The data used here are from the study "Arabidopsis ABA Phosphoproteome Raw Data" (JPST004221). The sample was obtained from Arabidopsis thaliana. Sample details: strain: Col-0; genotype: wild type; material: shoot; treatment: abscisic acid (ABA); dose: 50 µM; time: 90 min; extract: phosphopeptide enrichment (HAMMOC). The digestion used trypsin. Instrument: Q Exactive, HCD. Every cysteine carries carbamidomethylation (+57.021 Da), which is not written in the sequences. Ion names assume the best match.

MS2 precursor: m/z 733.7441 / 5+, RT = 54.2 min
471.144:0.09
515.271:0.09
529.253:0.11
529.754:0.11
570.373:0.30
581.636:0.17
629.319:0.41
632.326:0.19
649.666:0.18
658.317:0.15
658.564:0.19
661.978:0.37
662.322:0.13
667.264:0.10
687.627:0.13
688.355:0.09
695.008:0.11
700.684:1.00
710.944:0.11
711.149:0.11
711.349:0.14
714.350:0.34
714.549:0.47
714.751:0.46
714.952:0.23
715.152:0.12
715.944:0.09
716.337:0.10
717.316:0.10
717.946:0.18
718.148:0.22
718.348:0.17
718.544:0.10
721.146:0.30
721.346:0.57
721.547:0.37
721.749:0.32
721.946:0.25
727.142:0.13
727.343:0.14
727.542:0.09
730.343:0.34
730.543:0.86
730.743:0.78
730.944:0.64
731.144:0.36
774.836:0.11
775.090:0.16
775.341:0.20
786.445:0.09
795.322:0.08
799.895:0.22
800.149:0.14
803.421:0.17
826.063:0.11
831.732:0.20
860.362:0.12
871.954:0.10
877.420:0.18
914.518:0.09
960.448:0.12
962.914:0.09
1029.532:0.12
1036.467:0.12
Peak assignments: {"570.37": "y5", "786.45": "y7", "1029.53": "y9", "515.27": "y9++", "632.33": "y11++", "803.42": "y14++", "871.95": "y15++", "581.64": "y15+++", "649.67": "y17+++", "471.14": "b3", "667.26": "b5", "795.32": "b6", "1036.47": "b8", "730.34": "prec-NH3^5", "730.54": "prec-NH3^5 isotope", "730.74": "prec-NH3^5 2nd isotope", "730.94": "prec-NH3^5 3rd isotope"}
ID: M(ox)RS(ph)PVQLQHGSDATNGFHTLQPHDQTDGPIKR
Confidence in the match: high, 90%
Chemical formula: C151H239N50O53PS
Error: -4.4 ppm
Backbone bonds with an ion: 11 of 31
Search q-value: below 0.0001
From protein: Abscisic acid receptor PYL5 (PYL5, Q9FLB1)
Protein's organism: Arabidopsis thaliana
Residues whose order the peaks leave open: M1-S3, P4-V5, L7-Q8, H9-N15, G16-F17, T19-Q21, P22-H23, D24-Q25, T26-D27, G28-R32